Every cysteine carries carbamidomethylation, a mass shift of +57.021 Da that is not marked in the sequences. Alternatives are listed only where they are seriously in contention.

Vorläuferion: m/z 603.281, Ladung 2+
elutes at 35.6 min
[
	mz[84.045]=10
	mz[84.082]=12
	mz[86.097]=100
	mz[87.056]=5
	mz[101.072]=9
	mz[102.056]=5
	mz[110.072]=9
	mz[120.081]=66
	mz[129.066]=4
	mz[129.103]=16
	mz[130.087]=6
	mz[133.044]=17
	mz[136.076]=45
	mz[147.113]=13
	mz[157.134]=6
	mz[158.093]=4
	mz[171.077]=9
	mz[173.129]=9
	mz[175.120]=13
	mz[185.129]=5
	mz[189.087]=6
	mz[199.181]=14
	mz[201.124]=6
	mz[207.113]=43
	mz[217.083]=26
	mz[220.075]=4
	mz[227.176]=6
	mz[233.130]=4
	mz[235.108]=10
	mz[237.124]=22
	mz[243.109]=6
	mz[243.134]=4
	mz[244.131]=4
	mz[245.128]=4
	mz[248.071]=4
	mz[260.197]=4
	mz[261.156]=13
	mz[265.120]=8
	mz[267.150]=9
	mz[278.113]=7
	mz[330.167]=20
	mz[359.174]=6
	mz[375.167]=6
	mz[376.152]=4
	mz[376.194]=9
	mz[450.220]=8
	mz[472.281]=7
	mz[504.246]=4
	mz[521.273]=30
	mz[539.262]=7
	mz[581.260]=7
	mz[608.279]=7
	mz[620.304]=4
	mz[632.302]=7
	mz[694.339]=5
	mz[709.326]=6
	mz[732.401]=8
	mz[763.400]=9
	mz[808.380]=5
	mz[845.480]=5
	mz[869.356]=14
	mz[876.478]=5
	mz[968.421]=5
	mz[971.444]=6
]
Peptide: SFYNLMTSDK (confident)
PTMs: none
Chemical formula: C53H80N12O18S
Monoisotopic mass: 1204.5434 Da
Matched intensity: 51%
Bonds covered: 6 of 9
Observed mass: 1204.547 Da
Order taken from the database: S1-F2, T7-D9
Peak annotations: 147.113 [y1], 450.220 [y4], 581.260 [y5], 694.339 [y6], 808.380 [y7], 971.444 [y8], 235.108 [b2], 129.103 [y1-H2O], 130.087 [y1-NH3], 244.131 [y2-H2O], 608.279 [b5-NH3], 207.113 [a2], 171.077 [internal TS-H2O], 189.087 [internal TS], 278.113 [internal YN], 359.174 [internal NLM], 84.082 [imm K-NH3], 86.097 [imm L/I], 87.056 [imm N], 120.081 [imm F], 136.076 [imm Y]

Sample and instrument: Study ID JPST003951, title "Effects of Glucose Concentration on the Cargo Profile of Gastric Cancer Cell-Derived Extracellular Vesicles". Origin (species): Mus musculus. The study asks how glucose availability shapes the cargo of extracellular vesicles released by gastric cancer cells. GAN-KP mouse gastric cancer cells were cultured in normal glucose, high glucose or long-term high glucose (a model of chronic diabetes), and EVs from the conditioned media were profiled by proteomics and transcriptomics. EVs isolated from conditioned media of GAN-KP cells; proteins analysed by LC-MS/MS on a Q Exactive and searched against SwissProt Mus musculus. The digest was prepared with trypsin. Data acquired on Q Exactive.